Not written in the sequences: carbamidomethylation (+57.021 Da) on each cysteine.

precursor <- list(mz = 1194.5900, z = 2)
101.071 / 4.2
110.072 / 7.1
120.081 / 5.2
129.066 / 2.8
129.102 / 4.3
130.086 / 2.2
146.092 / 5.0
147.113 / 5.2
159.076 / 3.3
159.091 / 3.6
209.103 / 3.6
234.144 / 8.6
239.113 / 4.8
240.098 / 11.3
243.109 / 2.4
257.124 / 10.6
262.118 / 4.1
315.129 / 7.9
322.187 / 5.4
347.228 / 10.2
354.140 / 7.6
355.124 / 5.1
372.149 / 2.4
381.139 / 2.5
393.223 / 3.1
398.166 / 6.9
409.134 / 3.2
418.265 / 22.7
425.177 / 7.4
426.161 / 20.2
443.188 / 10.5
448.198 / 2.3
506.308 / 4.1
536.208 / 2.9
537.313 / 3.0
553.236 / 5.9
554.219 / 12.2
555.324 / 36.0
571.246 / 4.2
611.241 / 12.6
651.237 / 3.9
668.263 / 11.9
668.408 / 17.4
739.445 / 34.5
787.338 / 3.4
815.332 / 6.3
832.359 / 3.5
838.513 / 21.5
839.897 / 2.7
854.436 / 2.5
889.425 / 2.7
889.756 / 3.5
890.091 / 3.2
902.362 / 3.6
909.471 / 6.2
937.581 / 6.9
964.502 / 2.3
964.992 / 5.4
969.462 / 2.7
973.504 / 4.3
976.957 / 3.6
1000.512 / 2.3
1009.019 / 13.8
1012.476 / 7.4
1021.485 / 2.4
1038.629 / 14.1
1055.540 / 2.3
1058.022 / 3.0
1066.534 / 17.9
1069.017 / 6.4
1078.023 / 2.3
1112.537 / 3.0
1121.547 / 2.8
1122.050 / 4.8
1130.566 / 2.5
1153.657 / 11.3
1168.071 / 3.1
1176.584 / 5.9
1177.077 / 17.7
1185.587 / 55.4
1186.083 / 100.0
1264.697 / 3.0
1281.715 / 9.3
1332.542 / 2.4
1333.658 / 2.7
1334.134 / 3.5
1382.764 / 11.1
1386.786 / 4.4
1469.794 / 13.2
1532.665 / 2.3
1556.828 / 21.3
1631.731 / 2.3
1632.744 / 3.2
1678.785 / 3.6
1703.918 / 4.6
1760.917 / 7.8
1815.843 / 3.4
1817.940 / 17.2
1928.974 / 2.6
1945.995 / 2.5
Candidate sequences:
  QQN(+0.98)AQGGFSSTQDTVVALHALSK | 99%
Modifications: deamidation on N3; Error: -2.6 ppm; Intensity explained: 87%; Cleavages seen: 21 of 22; Source protein: Alpha-2-macroglobulin (A2M, P01023); Stretches of unproven order: G7-F8
Peak labels:
101.071 → a1
110.072 → immonium H
120.081 → immonium F
129.102 → y1-H2O
130.086 → y1-NH3
147.113 → y1
209.103 → internal HA
234.144 → y2
239.113 → b2-H2O
240.098 → b2-NH3
243.109 → internal QGG
257.124 → b2
262.118 → internal GGF
315.129 → internal QN(+0.98)A
322.187 → internal ALH
347.228 → y3
354.140 → b3-H2O
355.124 → b3-NH3
372.149 → b3
393.223 → internal ALHA
418.265 → y4
425.177 → b4-H2O
426.161 → b4-NH3
443.188 → b4
537.313 → y5-H2O
553.236 → b5-H2O
554.219 → b5-NH3
555.324 → y5
571.246 → b5
611.241 → b6-NH3
668.263 → b7-NH3
668.408 → y6
739.445 → y7
815.332 → b8-NH3
832.359 → b8
838.513 → y8
902.362 → b9-NH3
909.471 → y18²⁺
937.581 → y9
964.502 → y19-H2O²⁺
964.992 → y19-NH3²⁺
973.504 → y19²⁺
976.957 → b19-H2O²⁺
1000.512 → y20-NH3²⁺
1009.019 → y20²⁺
1012.476 → b20-H2O²⁺
1021.485 → b20²⁺
1038.629 → y10
1058.022 → y21-NH3²⁺
1066.534 → y21²⁺
1069.017 → b21-H2O²⁺
1078.023 → b21²⁺
1112.537 → b22-H2O²⁺
1121.547 → b22²⁺
1122.050 → y22-NH3²⁺
1130.566 → y22²⁺
1153.657 → y11
1185.587 → prec-H2O²⁺
1186.083 → prec-NH3²⁺
1264.697 → y12-NH3
1281.715 → y12
1332.542 → b13-H2O
1382.764 → y13
1469.794 → y14
1532.665 → b15-H2O
1556.828 → y15
1631.731 → b16-H2O
1632.744 → b16-H2O+i
1760.917 → y17
1815.843 → b18-H2O
1817.940 → y18
1928.974 → y19-NH3
1945.995 → y19

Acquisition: The sample was sourced from Homo sapiens. Digestion enzyme: trypsin. The data were collected using HCD fragmentation.